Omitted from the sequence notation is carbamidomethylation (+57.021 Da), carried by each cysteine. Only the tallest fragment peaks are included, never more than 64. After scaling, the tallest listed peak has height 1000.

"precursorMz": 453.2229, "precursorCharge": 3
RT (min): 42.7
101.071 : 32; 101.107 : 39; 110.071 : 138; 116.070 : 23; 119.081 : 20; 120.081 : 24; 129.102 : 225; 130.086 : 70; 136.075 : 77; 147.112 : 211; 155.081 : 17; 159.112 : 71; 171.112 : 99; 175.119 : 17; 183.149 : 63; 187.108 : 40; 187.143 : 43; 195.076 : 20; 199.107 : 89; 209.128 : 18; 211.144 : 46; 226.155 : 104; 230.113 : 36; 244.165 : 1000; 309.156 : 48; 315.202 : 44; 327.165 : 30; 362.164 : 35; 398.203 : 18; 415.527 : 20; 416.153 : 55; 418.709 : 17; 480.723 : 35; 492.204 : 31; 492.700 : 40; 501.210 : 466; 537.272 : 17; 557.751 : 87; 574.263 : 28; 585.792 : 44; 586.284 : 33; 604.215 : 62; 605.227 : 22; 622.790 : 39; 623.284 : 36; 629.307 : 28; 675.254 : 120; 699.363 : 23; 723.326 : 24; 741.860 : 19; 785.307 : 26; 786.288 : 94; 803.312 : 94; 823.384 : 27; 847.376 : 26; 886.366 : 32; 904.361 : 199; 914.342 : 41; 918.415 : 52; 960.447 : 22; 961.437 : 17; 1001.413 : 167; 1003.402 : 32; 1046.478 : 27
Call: IPTQAGMHYDPK (0.99)
Monoisotopic mass: 1356.6496 Da; Precursor mass error: -2.0 ppm; Cleavages seen: 8 of 11; Order not shown by the fragments: G6-H8, Y9-D10
Annotated peaks:
101.071 : 32 [imm(Q)]; 101.107 : 39 [imm(K)]; 110.071 : 138 [imm(H)]; 116.070 : 23 [unknown]; 119.081 : 20 [unknown]; 120.081 : 24 [unknown]; 129.102 : 225 [y1-H2O]; 130.086 : 70 [y1-NH3]; 136.075 : 77 [imm(Y)]; 147.112 : 211 [y1]; 155.081 : 17 [unknown]; 159.112 : 71 [unknown]; 171.112 : 99 [unknown]; 175.119 : 17 [unknown]; 183.149 : 63 [a2]; 187.108 : 40 [unknown]; 187.143 : 43 [unknown]; 195.076 : 20 [unknown]; 199.107 : 89 [unknown]; 209.128 : 18 [unknown]; 211.144 : 46 [b2]; 226.155 : 104 [y2-H2O]; 230.113 : 36 [unknown]; 244.165 : 1000 [y2]; 309.156 : 48 [internal PTQ-H2O]; 315.202 : 44 [unknown]; 327.165 : 30 [internal PTQ]; 362.164 : 35 [unknown]; 398.203 : 18 [internal PTQA]; 415.527 : 20 [y11(3+)]; 416.153 : 55 [internal HYD]; 418.709 : 17 [b8(2+)]; 480.723 : 35 [unknown]; 492.204 : 31 [unknown]; 492.700 : 40 [unknown]; 501.210 : 466 [unknown]; 537.272 : 17 [unknown]; 557.751 : 87 [b10(2+)]; 574.263 : 28 [y10(2+)]; 585.792 : 44 [unknown]; 586.284 : 33 [unknown]; 604.215 : 62 [unknown]; 605.227 : 22 [unknown]; 622.790 : 39 [y11(2+)]; 623.284 : 36 [unknown]; 629.307 : 28 [unknown]; 675.254 : 120 [unknown]; 699.363 : 23 [unknown]; 723.326 : 24 [unknown]; 741.860 : 19 [unknown]; 785.307 : 26 [unknown]; 786.288 : 94 [unknown]; 803.312 : 94 [unknown]; 823.384 : 27 [unknown]; 847.376 : 26 [y7]; 886.366 : 32 [unknown]; 904.361 : 199 [unknown]; 914.342 : 41 [unknown]; 918.415 : 52 [y8]; 960.447 : 22 [unknown]; 961.437 : 17 [unknown]; 1001.413 : 167 [unknown]; 1003.402 : 32 [unknown]; 1046.478 : 27 [y9]

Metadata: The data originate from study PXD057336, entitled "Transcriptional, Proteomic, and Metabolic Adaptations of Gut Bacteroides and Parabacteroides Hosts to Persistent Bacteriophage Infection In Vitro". Digestion protease: trypsin. Mass spectrometer Orbitrap Exploris 480, fragmentation HCD.